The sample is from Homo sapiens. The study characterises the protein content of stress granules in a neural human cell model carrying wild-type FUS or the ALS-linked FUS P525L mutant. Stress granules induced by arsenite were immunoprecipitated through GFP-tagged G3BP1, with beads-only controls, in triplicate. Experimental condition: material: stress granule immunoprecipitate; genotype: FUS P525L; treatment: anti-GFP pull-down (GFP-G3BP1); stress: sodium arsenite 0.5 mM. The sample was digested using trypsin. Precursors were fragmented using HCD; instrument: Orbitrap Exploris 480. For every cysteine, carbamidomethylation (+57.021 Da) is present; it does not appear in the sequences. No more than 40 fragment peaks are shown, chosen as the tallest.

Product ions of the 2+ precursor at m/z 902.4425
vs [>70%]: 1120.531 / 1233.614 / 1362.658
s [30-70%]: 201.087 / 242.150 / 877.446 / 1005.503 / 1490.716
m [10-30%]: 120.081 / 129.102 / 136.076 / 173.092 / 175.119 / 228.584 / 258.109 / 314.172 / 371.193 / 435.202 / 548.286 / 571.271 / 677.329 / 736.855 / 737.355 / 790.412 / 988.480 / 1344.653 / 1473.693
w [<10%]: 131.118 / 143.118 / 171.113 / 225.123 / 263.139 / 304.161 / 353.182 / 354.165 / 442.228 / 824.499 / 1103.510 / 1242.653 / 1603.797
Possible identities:
1. AEIQELDQSLELMER, probability 0.99
Mods: none
Calculated monoisotopic mass: 1802.8720 Da
Backbone bonds with an ion: 13 of 14
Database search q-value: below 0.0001
From protein: HAUS augmin-like complex subunit 5 (HAUS5, O94927)
Residues: 89-103
Measured neutral mass: 1802.870 Da
Matched peaks:
m/z 173.092: a2
m/z 175.119: y1
m/z 201.087: b2
m/z 242.150: internal IQ
m/z 258.109: internal QE
m/z 304.161: y2
m/z 314.172: b3
m/z 353.182: internal EIQ-H2O
m/z 371.193: internal EIQ
m/z 435.202: y3
m/z 442.228: b4
m/z 548.286: y4
m/z 571.271: b5
m/z 677.329: y5
m/z 736.855: y12-H2O++
m/z 737.355: y12-NH3++
m/z 790.412: y6
m/z 877.446: y7
m/z 988.480: y8-NH3
m/z 1005.503: y8
m/z 1103.510: y9-NH3
m/z 1120.531: y9
m/z 1233.614: y10
m/z 1344.653: y11-H2O
m/z 1362.658: y11
m/z 1473.693: y12-NH3
m/z 1490.716: y12
m/z 1603.797: y13